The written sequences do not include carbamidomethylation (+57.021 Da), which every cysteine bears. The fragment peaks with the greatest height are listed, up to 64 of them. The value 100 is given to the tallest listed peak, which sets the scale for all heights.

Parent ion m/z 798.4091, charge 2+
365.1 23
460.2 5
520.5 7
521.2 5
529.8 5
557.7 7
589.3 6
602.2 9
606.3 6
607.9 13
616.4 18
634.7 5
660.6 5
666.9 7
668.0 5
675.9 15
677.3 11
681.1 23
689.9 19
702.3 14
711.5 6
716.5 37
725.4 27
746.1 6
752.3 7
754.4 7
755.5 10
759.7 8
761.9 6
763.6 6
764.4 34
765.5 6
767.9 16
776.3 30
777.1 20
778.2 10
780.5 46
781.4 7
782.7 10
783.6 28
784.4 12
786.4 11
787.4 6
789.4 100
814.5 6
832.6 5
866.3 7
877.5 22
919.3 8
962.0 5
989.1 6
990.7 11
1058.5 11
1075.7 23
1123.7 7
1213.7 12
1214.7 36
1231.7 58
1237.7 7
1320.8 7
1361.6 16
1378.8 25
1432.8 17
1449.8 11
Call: QFSDQLLSRGVFAQ [high, 99%]
Modifications: none
Theoretical neutral mass: 1594.8104 Da
Precursor mass error: -4.2 ppm
Intensity explained: 59%
Organism: Bacillus subtilis
Peptide ends: one end was not made by the enzyme
Fragment annotation: 365.1 y3 | 460.2 b4-H2O | 589.3 b5-NH3 | 606.3 b5 | 616.4 b11^2+ | 677.3 y6 | 689.9 b12^2+ | 702.3 b6-NH3 | 716.5 b13-H2O^2+ | 725.4 b13^2+ or y13-H2O^2+ | 764.4 y7 | 765.5 y7 iso1 | 789.4 p-H2O^2+ | 814.5 b7-H2O | 832.6 b7 | 877.5 y8 | 990.7 y9 | 1058.5 b9-NH3 | 1075.7 b9 | 1213.7 b11-H2O | 1214.7 b11-NH3 | 1231.7 b11 | 1320.8 y12 | 1361.6 b12-NH3 | 1378.8 b12 | 1432.8 b13-NH3 | 1449.8 b13

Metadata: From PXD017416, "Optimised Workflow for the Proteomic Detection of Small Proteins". The sample was taken from Bacillus subtilis subsp. subtilis str. 168. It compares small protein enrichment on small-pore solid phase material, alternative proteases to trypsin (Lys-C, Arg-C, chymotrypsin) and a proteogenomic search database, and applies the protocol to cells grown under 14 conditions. Experimental condition: strain: 168 trp+; material: cells; extract: Lys-C digest; method: LTQ Orbitrap Elite, CID. Protein cleavage by trypsin. Dissociation method: CID. MS2 resolution: low (0.5 m/z tolerance).